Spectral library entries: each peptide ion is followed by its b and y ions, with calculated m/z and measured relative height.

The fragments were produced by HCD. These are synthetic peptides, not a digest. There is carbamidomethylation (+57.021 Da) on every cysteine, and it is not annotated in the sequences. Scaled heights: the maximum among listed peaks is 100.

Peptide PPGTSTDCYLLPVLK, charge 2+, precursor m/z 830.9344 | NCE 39
147.113	70	y1
195.113	12	b2
252.134	17	b3
260.197	100	y2
353.182	18	b4
359.265	13	y3
440.214	9	b5
456.318	94	y4
503.294	5	y8++
541.262	10	b6
569.402	8	y5
656.289	38	b7
816.319	26	b8
979.383	49	b9
1092.467	41	b10
1205.551	19	b11

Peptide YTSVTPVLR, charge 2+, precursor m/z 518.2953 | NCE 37
175.119	17	y1
242.666	4	y4++
265.118	11	b2
288.203	3	y2
293.190	2	y5++
352.150	1	b3
387.271	2	y3
484.324	45	y4
585.372	40	y5
684.440	22	y6
771.472	100	y7
872.520	26	y8

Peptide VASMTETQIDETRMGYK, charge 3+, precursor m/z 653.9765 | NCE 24
147.113	1	y1
171.113	23	b2
258.145	6	b3
671.327	4	y11++
735.848	7	y12++
786.372	28	y13++
851.892	11	y14++
895.408	100	y15++
930.927	32	y16++

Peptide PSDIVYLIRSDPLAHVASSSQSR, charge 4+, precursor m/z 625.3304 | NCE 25
175.119	6	y1
185.092	19	b2
262.151	4	y2
300.119	14	b3
411.209	5	y8++
413.203	12	b4
477.242	5	y4
479.739	17	y9++
512.271	11	b5
515.257	5	y10++
559.970	89	b15+++
564.274	6	y5
592.993	73	b16+++
616.672	36	b17+++
620.326	100	y12++
630.335	45	b11++
645.683	7	b18+++
651.306	33	y6
663.017	22	y18+++
696.039	38	y19+++
722.343	77	y7
733.734	18	y20+++
735.404	7	b13++
770.922	13	b14++
772.077	64	y21+++
801.087	85	y22+++
821.411	26	y8
839.452	10	b15++

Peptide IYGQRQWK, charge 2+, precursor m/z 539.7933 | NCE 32
147.113	14	y1
277.155	13	b2
333.192	7	y2
334.176	2	b3
373.209	2	y5++
373.701	1	b6++
401.720	24	y6++
461.251	2	y3
462.235	1	b4
466.741	1	b7++
483.251	91	y7++
617.352	5	y4
618.336	6	b5
745.410	6	y5
746.394	12	b6
802.432	100	y6
932.474	10	b7
965.495	46	y7

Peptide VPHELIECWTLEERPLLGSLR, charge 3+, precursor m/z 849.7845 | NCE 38
175.119	84	y1
197.128	23	b2
288.203	7	y2
334.187	19	b3
432.257	17	y4
456.293	17	y8++
463.230	16	b4
520.814	35	y9++
576.314	8	b5
641.878	7	y11++
692.401	9	y12++
755.477	56	y7
785.441	13	y13++
865.456	41	y14++
929.978	67	y15++
986.520	59	y16++
1043.062	92	y17++
1107.583	100	y18++